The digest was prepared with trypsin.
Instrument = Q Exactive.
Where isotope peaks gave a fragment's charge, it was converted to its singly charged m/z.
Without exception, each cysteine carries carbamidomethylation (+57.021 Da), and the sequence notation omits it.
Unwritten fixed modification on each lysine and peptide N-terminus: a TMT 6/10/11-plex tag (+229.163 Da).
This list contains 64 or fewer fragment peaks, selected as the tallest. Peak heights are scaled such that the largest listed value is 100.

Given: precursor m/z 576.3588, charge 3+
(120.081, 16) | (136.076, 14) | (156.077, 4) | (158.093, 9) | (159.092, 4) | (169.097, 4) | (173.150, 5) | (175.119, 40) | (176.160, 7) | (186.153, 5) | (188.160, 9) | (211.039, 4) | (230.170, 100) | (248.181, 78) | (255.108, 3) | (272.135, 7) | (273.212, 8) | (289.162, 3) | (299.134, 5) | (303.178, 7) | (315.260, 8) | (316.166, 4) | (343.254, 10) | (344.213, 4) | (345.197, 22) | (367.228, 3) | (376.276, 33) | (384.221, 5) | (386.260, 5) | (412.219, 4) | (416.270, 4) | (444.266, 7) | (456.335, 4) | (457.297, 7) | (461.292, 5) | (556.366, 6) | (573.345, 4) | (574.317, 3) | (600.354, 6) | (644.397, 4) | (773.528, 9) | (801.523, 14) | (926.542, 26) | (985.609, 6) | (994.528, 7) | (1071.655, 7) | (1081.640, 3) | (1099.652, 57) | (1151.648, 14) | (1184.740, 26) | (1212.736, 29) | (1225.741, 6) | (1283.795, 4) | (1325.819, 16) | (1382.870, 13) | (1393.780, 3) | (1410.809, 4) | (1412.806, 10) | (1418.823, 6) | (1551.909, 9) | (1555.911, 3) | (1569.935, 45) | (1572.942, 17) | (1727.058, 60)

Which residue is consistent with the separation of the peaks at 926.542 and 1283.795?
The interval measures 357.253 and matches lysine (K) with a TMT 6/10/11-plex tag, residue mass 357.258.

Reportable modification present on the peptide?
None.

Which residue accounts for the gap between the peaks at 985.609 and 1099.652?
Delta = 114.043; match: asparagine (N) (residue mass 114.043).

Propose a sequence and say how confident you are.
DVKPSNILINR - firm

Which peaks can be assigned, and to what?
- y_1-NH3, 158.093
- y_1, 175.119
- tag ion, 230.170
- y_2-NH3, 272.135
- y_2, 289.162
- internal PSN, 299.134
- b_1, 345.197
- internal PSNI, 412.219
- a_2, 416.270
- b_2, 444.266
- a_3, 773.528
- b_3, 801.523
- y_8, 926.542
- b_5, 985.609
- a_6, 1071.655
- b_6-H2O, 1081.640
- b_6, 1099.652
- a_7, 1184.740
- b_7, 1212.736
- y_9, 1283.795
- b_8, 1325.819
- y_10, 1382.870
- precursor, 1727.058

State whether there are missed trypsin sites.
None.

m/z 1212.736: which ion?
At m/z 1212.736 the ion is b_7, which denotes the first 7 residues (DVKPSNI), charge 1+.

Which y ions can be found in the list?
y1, y2, y8, y9 and y10.

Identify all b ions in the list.
b1, b2, b3, b5, b6, b7 and b8.